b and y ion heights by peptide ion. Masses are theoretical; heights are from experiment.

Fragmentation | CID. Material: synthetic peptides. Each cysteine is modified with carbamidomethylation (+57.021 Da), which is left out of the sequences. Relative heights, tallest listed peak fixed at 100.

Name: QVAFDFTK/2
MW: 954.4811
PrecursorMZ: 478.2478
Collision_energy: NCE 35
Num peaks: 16
147.113 2 y(1)
228.134 7 b(2)
248.160 5 y(2)
299.171 2 b(3)
329.166 1 y(5)^2
364.684 27 y(6)^2
395.229 19 y(3)
414.219 1 y(7)^2
446.240 1 b(4)
510.256 100 y(4)
561.267 1 b(5)
657.324 30 y(5)
708.335 1 b(6)
728.361 39 y(6)
809.383 1 b(7)
827.430 1 y(7)

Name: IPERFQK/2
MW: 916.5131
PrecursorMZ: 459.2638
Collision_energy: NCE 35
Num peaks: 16
147.113 2 y(1)
211.144 2 b(2)
275.171 1 y(2)
289.674 1 y(4)^2
322.182 1 b(5)^2
340.187 3 b(3)
354.195 2 y(5)^2
386.211 3 b(6)^2
402.722 100 y(6)^2
422.240 1 y(3)
496.288 1 b(4)
578.341 5 y(4)
643.356 2 b(5)
707.383 7 y(5)
771.415 10 b(6)
804.436 13 y(6)

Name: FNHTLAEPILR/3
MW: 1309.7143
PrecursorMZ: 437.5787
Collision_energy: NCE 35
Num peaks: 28
175.119 4 y(1)
200.092 1 b(3)^2
201.147 3 y(3)^2
249.674 76 y(4)^2
250.616 1 b(4)^2
262.119 1 b(2)
288.203 12 y(2)
307.158 3 b(5)^2
314.195 2 y(5)^2
342.677 5 b(6)^2
349.713 2 y(6)^2
399.178 8 b(3)
401.287 8 y(3)
407.198 62 b(7)^2
455.725 5 b(8)^2
456.779 1 y(8)^2
498.340 100 y(4)
500.225 3 b(4)
512.267 3 b(9)^2
525.309 1 y(9)^2
568.809 1 b(10)^2
582.330 1 y(10)^2
613.309 6 b(5)
627.382 6 y(5)
684.346 7 b(6)
698.420 4 y(6)
813.389 26 b(7)
912.551 1 y(8)

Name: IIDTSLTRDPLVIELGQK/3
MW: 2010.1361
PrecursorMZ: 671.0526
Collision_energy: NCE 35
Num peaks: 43
223.142 3 y(4)^2
227.175 13 b(2)
275.171 2 y(2)
332.193 7 y(3)
342.202 7 b(3)
344.205 30 y(6)^2
393.740 5 y(7)^2
443.250 6 b(4)
445.277 14 y(4)
450.282 4 y(8)^2
450.761 4 b(8)^2
498.808 39 y(9)^2
508.275 11 b(9)^2
530.282 6 b(5)
556.801 42 b(10)^2
574.320 33 y(5)
613.343 59 b(11)^2
634.372 21 y(11)^2
643.366 11 b(6)
684.896 35 y(12)^2
687.404 100 y(6)
719.419 12 b(13)^2
741.438 41 y(13)^2
744.414 4 b(7)
783.940 17 b(14)^2
784.954 38 y(14)^2
786.472 58 y(7)
835.478 30 y(15)^2
840.483 23 b(15)^2
868.993 6 b(16)^2
899.556 11 y(8)
900.515 10 b(8)
933.023 13 b(17)^2
949.533 20 y(17)^2
996.609 16 y(9)
1015.542 17 b(9)
1111.636 5 y(10)
1112.595 7 b(10)
1225.679 9 b(11)
1324.747 4 b(12)
1437.831 1 b(13)
1481.869 1 y(13)
1566.874 1 b(14)

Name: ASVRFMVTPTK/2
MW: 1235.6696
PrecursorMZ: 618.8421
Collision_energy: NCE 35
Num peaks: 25
248.160 8 y(2)
258.145 6 b(3)
273.168 1 y(5)^2
281.161 1 b(5)^2
345.213 46 y(3)
396.215 2 b(7)^2
412.223 1 y(7)^2
414.246 6 b(4)
446.261 17 y(4)
490.273 8 y(8)^2
495.265 4 b(9)^2
539.807 10 y(9)^2
545.329 7 y(5)
561.314 7 b(5)
583.324 9 y(10)^2
676.370 5 y(6)
692.355 7 b(6)
791.423 34 b(7)
823.438 8 y(7)
892.471 100 b(8)
979.539 2 y(8)
989.524 1 b(9)
1078.608 1 y(9)
1090.571 21 b(10)
1165.640 1 y(10)

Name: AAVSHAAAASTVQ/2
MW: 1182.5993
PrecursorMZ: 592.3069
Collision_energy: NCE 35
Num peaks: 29
242.150 1 b(3)
246.145 11 y(2)
304.661 1 b(7)^2
329.182 1 b(4)
340.180 1 b(8)^2
347.193 10 y(3)
375.698 1 b(9)^2
419.214 1 b(10)^2
434.225 67 y(4)
466.241 1 b(5)
469.738 7 b(11)^2
471.736 1 y(10)^2
505.262 16 y(5)
519.272 17 b(12)^2
521.270 3 y(11)^2
537.278 2 b(6)
556.788 1 y(12)^2
576.299 10 y(6)
608.315 13 b(7)
647.336 1 y(7)
679.352 21 b(8)
718.373 1 y(8)
750.389 100 b(9)
837.421 25 b(10)
855.432 1 y(9)
938.469 10 b(11)
942.464 3 y(10)
1037.537 53 b(12)
1041.532 1 y(11)

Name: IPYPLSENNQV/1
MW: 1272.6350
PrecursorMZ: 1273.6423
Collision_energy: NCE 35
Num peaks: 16
360.188 1 y(3)
374.207 1 b(3)
471.260 7 b(4)
474.231 1 y(4)
584.344 13 b(5)
603.273 2 y(5)
671.376 4 b(6)
690.305 5 y(6)
800.419 13 b(7)
803.389 1 y(7)
900.442 100 y(8)
914.462 12 b(8)
1028.505 21 b(9)
1063.505 33 y(9)
1156.563 33 b(10)
1160.558 25 y(10)

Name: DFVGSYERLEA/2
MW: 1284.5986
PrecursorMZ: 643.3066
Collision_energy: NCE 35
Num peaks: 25
219.098 2 y(2)
263.103 13 b(2)
309.166 1 y(5)^2
332.182 2 y(3)
362.171 10 b(3)
419.193 4 b(4)
434.214 1 y(7)^2
477.719 3 b(8)^2
488.283 7 y(4)
506.225 6 b(5)
512.259 25 y(9)^2
534.261 10 b(9)^2
585.793 15 y(10)^2
598.783 100 b(10)^2
617.325 10 y(5)
669.288 3 b(6)
780.389 11 y(6)
798.330 4 b(7)
867.421 9 y(7)
924.442 35 y(8)
954.432 6 b(8)
1023.511 6 y(9)
1067.516 16 b(9)
1170.579 1 y(10)
1196.558 1 b(10)

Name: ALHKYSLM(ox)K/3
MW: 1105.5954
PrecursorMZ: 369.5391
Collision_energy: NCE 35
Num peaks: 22
147.113 1 y(1)
185.128 11 b(2)
204.120 1 y(3)^2
225.645 1 b(4)^2
294.148 1 y(2)
307.176 5 b(5)^2
322.187 4 b(3)
329.167 4 y(5)^2
350.692 6 b(6)^2
393.215 8 y(6)^2
407.232 3 y(3)
407.235 3 b(7)^2
450.282 3 b(4)
461.744 100 y(7)^2
480.752 3 b(8)^2
494.264 5 y(4)
518.286 11 y(8)^2
613.346 1 b(5)
657.328 4 y(5)
700.378 1 b(6)
785.423 1 y(6)
813.462 1 b(7)

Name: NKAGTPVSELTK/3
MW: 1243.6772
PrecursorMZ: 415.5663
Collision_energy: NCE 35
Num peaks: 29
147.113 4 y(1)
181.126 1 y(3)^2
186.106 1 b(4)^2
236.629 4 b(5)^2
243.145 4 b(2)
245.647 1 y(4)^2
248.160 2 y(2)
285.156 37 b(6)^2
289.163 14 y(5)^2
314.182 3 b(3)
334.690 29 b(7)^2
361.245 6 y(3)
371.204 3 b(4)
378.206 13 b(8)^2
387.224 100 y(7)^2
437.748 2 y(8)^2
466.258 1 y(9)^2
472.251 35 b(5)
490.287 9 y(4)
499.269 5 b(10)^2
501.777 7 y(10)^2
565.824 3 y(11)^2
569.304 3 b(6)
577.319 77 y(5)
668.373 4 b(7)
676.388 9 y(6)
755.405 1 b(8)
773.440 4 y(7)
884.447 1 b(9)

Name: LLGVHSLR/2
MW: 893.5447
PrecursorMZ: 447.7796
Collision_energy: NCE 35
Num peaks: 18
175.119 3 y(1)
227.175 20 b(2)
256.651 16 y(4)^2
284.197 14 b(3)
288.203 3 y(2)
304.182 1 b(6)^2
306.185 3 y(5)^2
334.696 88 y(6)^2
375.235 22 y(3)
383.265 8 b(4)
391.238 52 y(7)^2
512.294 66 y(4)
520.324 9 b(5)
607.356 1 b(6)
611.362 7 y(5)
668.384 100 y(6)
720.440 2 b(7)
781.468 4 y(7)